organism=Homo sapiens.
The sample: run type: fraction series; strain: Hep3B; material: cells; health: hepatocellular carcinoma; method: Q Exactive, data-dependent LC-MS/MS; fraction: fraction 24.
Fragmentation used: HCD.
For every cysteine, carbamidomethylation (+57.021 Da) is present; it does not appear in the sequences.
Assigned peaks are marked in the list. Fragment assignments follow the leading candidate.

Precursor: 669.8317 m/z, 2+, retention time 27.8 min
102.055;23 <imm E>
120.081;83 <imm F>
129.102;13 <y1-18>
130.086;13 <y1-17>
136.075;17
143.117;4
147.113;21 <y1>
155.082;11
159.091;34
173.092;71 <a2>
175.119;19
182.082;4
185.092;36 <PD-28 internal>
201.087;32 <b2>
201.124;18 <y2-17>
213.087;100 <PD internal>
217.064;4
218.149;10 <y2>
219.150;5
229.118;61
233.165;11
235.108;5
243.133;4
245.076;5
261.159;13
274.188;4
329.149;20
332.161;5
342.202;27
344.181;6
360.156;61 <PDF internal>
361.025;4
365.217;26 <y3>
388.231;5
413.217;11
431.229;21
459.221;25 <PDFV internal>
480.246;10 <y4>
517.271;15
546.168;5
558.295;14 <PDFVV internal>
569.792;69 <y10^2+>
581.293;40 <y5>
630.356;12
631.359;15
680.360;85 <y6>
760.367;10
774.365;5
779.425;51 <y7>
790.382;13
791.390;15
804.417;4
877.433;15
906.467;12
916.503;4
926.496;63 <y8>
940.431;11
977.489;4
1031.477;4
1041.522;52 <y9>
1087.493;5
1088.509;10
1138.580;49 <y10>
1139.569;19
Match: AEPDFVVTDFAK
Assignment confidence: 0.99
Chemical formula: C62H91N13O20
Monoisotopic mass: 1337.6503 Da
Error: -1.1 ppm
Intensity explained: 67%
Cleavages seen: 10 of 11
Protein: Ubiquitin-like modifier-activating enzyme 1 (UBA1, P22314)
Position in protein: 311-322
Protein's organism: Homo sapiens
Precursor neutral mass: 1337.649 Da
Residues the ladder does not order: A1-E2